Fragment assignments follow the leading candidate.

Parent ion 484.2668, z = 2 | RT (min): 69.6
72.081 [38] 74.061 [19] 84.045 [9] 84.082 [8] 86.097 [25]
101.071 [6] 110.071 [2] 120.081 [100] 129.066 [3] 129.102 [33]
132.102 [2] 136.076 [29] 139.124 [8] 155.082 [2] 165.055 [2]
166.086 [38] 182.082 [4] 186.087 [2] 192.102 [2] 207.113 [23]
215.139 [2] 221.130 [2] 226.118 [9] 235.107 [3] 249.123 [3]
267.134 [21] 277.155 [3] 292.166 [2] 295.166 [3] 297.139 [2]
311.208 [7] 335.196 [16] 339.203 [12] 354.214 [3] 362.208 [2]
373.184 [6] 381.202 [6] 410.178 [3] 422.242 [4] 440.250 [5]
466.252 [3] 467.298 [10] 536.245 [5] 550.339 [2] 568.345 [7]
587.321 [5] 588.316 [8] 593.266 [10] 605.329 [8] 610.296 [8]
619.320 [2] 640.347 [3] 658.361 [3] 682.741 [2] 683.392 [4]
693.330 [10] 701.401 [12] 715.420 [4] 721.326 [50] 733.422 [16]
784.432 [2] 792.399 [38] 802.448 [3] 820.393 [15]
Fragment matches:
mz,ion
166.086,y1 +F
267.134,y2 +T
605.329,y6
733.422,y7 +K
235.107,b2 +AY
588.316,b6
701.401,b7 +L
802.448,b8 +T
249.123,y2-H2O
362.208,y3-H2O
587.321,y6-H2O
715.420,y7-H2O
683.392,b7-H2O
784.432,b8-H2O
207.113,a2
101.071,internal GA-CO
129.066,internal GA
155.082,internal PG
215.139,internal LT
226.118,internal PGA
292.166,internal YK
339.203,internal PGAL
354.214,internal KPGA
440.250,internal PGALT
74.061,Imm-T
84.082,Imm-K-NH3
86.097,Imm-L/I
120.081,Imm-F
136.076,Imm-Y
Proposed peptide: AYKPGALTF 0.99
Formula: C47H70N10O12 | Theoretical neutral mass: 966.5175 Da | Precursor mass error: +1.6 ppm | Share of listed intensity explained: 54% | Protein match: Ferroptosis suppressor protein 1 (AIFM2, Q9BRQ8) | Location: 320-328 | Protein's organism: Homo sapiens | Stretches of unproven order: A1-Y2, P4-A6

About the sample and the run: The sample was prepared from Homo sapiens. Experimental condition: extract: MHC class I immunoprecipitated peptides. A protease was not used on the sample before the peptides were measured. Measured on orbitrap.